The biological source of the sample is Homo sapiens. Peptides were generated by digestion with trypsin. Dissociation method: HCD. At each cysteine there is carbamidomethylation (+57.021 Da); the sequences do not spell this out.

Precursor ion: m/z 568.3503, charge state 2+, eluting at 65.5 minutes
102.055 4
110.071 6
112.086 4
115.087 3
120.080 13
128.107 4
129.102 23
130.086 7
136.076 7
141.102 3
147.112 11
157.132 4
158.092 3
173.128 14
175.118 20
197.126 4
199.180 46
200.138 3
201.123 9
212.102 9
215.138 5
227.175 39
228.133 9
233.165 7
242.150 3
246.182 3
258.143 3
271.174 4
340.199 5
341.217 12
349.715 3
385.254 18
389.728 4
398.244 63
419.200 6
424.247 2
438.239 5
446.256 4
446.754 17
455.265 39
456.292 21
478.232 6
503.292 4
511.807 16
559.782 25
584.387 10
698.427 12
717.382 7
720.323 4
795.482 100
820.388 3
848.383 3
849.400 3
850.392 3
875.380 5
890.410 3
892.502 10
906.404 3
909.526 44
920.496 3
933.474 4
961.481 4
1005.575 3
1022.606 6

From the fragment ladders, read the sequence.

With a charge of 2+, the precursor at m/z 568.3503 amounts to 1134.686 Da as a neutral molecule.

y series | from C-terminus | start H2O + H+ (19.018):
y1 175.118: +156.100 = R
y3 385.254: +210.136 = a mass that would fit L/I + P
y4 456.292: +71.038 = A
y5 584.387: +128.095 = K
y6 698.427: +114.040 = N
y7 795.482: +97.055 = P
y8 909.526: +114.044 = N
y9 1022.606: +113.080 = L/I
Spacing between the final y ion and MH+: 113.09 = L/I

Starting from a proton (1.007), the b series reads from the N-terminus:
b2 227.175: +226.168 = possibly L/I + L/I
b3 341.217: +114.042 = N

Reading, N- to C-terminus: LLNPNKA[210.136 Da]R (unresolved stretches are given as masses). Mass does not tell L from I, so L stands for either.

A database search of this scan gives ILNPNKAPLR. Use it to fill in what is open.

PL accounts for the 210.136 gap (calc. 210.137).
Total: 1134.687 Da calculated, 1134.686 Da from the precursor.

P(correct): 99%
Interpreted peaks: 112.086 [immonium R-NH3] | 158.092 [y1-NH3] | 175.118 [y1] | 199.180 [a2] | 200.138 [int KA] | 212.102 [int NP] | 227.175 [b2] | 228.133 [int LN] | 271.174 [y2-NH3] | 340.199 [int PNK] | 341.217 [b3] | 349.715 [y6++] | 385.254 [y3] | 389.728 [y7-NH3++] | 398.244 [y7++] | 446.754 [y8-NH3++] | 455.265 [y8++] | 456.292 [y4] | 503.292 [y9-NH3++] | 511.807 [y9++] | 584.387 [y5] | 698.427 [y6] | 795.482 [y7] | 892.502 [y8-NH3] | 909.526 [y8] | 1005.575 [y9-NH3] | 1022.606 [y9]